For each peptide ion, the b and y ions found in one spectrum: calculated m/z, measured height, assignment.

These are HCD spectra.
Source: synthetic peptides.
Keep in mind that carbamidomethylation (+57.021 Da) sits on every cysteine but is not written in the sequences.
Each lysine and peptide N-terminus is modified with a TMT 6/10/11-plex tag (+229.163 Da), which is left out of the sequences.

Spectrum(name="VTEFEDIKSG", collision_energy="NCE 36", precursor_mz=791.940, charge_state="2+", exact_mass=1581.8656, mz=[329.239,430.286,520.329,559.329,633.413,706.397,710.908,748.440,754.424,835.440,877.483,950.467,1024.551,1063.551,1153.594,1254.641], rel=[34,13,30,33,59,15,19,18,6,20,14,100,24,21,10,37], ann=["b1","b2","y3","b3","y4","b4","b8++","y5","b9++","b5","y6","b6","y7","b7","y8","y9"])

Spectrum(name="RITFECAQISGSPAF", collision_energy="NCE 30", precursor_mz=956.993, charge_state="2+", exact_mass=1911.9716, mz=[166.086,237.123,334.176,386.271,421.208,554.295,565.262,618.324,674.866,718.382,746.893,790.409,838.935,874.454,876.514,1036.545,1107.582,1235.640,1348.724,1435.756,1492.778,1579.810], rel=[7,8,100,5,14,6,6,61,44,29,31,89,5,50,10,5,8,19,15,10,11,30], ann=["y1","y2","y3","b1","y4","b7++","y6","b8++","b9++","b10++","b11++","b12++","b13++","b14++","b5","b6","b7","b8","b9","b10","b11","b12"])

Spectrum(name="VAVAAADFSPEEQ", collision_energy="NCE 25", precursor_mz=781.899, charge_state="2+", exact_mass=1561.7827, mz=[147.076,276.119,329.239,400.276,405.162,499.344,502.214,570.381,589.246,641.418,712.456,736.315,827.482,851.342,974.551,1061.583,1287.678,1416.721], rel=[13,12,3,4,2,9,100,8,16,14,15,1,30,1,30,99,10,8], ann=["y1","y2","b1","b2","y3","b3","y4","b4","y5","b5","b6","y6","b7","y7","b8","b9","b11","b12"])

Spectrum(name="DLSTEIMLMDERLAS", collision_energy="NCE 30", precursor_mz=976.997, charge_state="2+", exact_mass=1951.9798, mz=[345.197,446.272,458.281,545.313,575.315,775.404,832.415,888.488,888.957,924.476,1019.528,1065.507,1132.612,1178.591,1378.680], rel=[25,17,17,8,100,25,17,25,8,25,17,8,17,8,25], ann=["b1","y4","b2","b3","y5","b5","b12++","b6","b13++","b14++","b7","y9","b8","y10","b10"])

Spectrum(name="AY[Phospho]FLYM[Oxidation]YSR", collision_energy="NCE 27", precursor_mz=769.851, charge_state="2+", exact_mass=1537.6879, mz=[175.119,262.151,301.207,425.214,544.237,572.250,691.305,735.313,804.389,967.453,995.466,1114.488,1238.495,1277.552], rel=[94,29,49,75,26,37,47,35,94,100,15,55,18,22], ann=["y1","y2","b1","y3","b2","y4","b3","y5","b4","b5","y7","b6","y8","b7"])

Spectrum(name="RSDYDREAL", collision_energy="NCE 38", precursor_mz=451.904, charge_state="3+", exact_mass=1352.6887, mz=[132.102,193.639,203.139,237.155,294.669,332.182,376.200,386.271,433.714,488.283,511.764,576.286,588.330,603.310,766.373,866.421,881.400,968.432], rel=[20,13,7,4,100,4,7,1,42,19,4,1,3,23,28,3,3,3], ann=["y1","b1++","y2","b2++","b3++","y3","b4++","b1","b5++","y4","b6++","b7++","b3","y5","y6","b5","y7","y8"])